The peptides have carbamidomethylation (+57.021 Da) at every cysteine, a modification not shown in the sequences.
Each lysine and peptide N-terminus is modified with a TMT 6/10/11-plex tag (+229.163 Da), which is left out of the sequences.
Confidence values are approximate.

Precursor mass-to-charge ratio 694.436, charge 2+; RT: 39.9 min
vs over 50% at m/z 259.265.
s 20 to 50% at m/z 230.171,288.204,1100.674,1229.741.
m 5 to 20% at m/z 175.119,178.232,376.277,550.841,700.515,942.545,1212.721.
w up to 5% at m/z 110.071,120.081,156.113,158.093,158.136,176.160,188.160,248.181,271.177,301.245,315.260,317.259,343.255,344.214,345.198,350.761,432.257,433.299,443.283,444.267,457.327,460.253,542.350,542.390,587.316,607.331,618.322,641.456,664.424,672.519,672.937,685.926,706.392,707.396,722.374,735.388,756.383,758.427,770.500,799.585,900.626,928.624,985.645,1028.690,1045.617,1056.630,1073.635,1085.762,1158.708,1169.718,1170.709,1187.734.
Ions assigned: 175.119 is y1+ +R, 288.204 is y2+ +L, 460.253 is y4+ +GD, 1045.617 is y7+ +KVE, 343.255 is b1+ +L, 700.515 is b2+ +K, 799.585 is b3+ +V, 928.624 is b4+ +E, 985.645 is b5+ +G, 1100.674 is b6+ +D, 550.841 is b6++, 158.093 is y1-NH3+, 271.177 is y2-NH3+, 315.260 is a1+, 672.519 is a2+, 900.626 is a4+, 685.926 is precursor-NH3++, 230.171 is intact tag
Top hit: LKVEGDLR (prob. 99%)
Chemical formula: C56[13C]8H112N14[15N]2O17; Theoretical neutral mass: 1386.8600 Da; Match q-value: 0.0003; Stretches of unproven order: none

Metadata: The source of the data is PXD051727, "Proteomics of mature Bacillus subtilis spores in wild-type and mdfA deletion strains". The sample derives from Bacillus subtilis PY79. Proteins were cut into peptides with trypsin. Run on Orbitrap Fusion.